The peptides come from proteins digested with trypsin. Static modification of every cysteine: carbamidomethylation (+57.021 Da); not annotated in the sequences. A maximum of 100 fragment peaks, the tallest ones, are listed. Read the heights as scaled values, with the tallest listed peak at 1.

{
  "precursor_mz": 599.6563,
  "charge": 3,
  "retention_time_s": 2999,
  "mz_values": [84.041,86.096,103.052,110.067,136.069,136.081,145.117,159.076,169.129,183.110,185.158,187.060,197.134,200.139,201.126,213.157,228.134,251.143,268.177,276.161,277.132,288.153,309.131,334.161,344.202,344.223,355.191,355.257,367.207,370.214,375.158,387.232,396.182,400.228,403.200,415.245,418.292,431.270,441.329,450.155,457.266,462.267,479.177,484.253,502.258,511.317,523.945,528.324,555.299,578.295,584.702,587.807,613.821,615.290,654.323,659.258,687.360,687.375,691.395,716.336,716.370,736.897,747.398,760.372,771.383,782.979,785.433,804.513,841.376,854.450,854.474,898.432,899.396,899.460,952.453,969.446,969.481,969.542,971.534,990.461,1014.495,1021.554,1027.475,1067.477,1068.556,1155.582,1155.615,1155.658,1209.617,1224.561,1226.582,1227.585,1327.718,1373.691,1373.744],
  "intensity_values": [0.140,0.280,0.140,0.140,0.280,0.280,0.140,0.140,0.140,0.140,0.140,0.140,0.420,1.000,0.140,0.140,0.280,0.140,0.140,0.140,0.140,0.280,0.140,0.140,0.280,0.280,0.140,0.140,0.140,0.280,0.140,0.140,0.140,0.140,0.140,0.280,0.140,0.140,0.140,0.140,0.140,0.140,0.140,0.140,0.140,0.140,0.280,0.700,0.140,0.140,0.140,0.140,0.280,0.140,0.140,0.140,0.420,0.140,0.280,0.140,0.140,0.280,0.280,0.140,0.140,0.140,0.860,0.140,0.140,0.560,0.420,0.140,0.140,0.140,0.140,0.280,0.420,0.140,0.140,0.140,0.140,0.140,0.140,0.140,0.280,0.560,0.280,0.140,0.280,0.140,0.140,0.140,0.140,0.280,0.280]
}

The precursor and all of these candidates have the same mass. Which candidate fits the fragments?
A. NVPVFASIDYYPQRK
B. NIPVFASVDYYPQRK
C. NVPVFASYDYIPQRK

Answer: B (NIPVFASVDYYPQRK). Looking at matched b and y ions, we get 5 for A, 11 for B and 2 for C.

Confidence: 99%
Ion assignments: 86.096 -> imm(L/I), 200.139 -> a2, 228.134 -> b2, 431.270 -> y3, 528.324 -> y4, 578.295 -> y9++, 613.821 -> y10++, 691.395 -> y5, 854.450 -> y6, 952.453 -> y7-NH3, 969.481 -> y7, 1068.556 -> y8, 1155.582 -> y9, 1373.691 -> y11